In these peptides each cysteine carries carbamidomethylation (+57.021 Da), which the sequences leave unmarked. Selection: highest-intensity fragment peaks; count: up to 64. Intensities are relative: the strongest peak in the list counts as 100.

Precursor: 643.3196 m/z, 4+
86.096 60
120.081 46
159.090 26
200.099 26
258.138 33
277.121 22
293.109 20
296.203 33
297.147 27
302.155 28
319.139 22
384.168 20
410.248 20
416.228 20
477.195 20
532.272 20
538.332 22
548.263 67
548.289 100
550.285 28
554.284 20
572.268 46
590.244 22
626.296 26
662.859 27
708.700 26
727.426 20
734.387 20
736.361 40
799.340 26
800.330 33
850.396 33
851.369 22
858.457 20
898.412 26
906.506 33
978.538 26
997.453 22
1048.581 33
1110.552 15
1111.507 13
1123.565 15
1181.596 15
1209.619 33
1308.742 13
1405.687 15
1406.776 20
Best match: GYYEQTGVGPLPVVLFNGMPFER (90%)
Modified residues: none
Molecular formula: C120H176N28O33S
Calculated mass: 2569.2675 Da
Intensity explained: 28%
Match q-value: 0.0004
Source protein: UDP-glucose:glycoprotein glucosyltransferase 1 (UGGT1, Q9NYU2)
Species: Homo sapiens
Peak labels:
  86.096 immonium L/I
  120.081 immonium F
  296.203 int(PVV)
  548.289 y4
  799.340 b7
  850.396 y7
  898.412 b8
  1110.552 y9
  1209.619 y10

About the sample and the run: The sample derives from Homo sapiens. Enzyme used for proteolysis: trypsin. The data come from TripleTOF 5600.